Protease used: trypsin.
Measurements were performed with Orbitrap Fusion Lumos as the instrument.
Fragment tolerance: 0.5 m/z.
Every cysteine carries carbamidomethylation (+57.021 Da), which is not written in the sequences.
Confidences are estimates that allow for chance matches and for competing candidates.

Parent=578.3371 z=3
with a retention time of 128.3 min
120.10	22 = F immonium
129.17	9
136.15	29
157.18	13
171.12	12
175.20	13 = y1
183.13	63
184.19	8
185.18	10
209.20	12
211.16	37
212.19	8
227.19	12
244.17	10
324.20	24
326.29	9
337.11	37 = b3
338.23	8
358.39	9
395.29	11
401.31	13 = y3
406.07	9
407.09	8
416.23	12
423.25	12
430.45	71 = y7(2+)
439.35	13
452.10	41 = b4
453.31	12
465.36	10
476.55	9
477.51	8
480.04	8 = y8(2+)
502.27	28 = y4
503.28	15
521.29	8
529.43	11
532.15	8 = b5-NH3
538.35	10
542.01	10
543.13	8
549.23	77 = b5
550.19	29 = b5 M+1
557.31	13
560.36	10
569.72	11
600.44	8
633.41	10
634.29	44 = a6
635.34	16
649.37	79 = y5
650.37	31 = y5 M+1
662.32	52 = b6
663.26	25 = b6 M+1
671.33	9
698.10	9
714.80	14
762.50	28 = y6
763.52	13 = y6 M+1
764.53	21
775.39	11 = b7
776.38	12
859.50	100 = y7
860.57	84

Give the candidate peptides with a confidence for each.
[-17.0265]-QPQDPLLVPLFTLIR
Estimated probability: 0.99

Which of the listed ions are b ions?
b3, b4, b5, b6 and b7.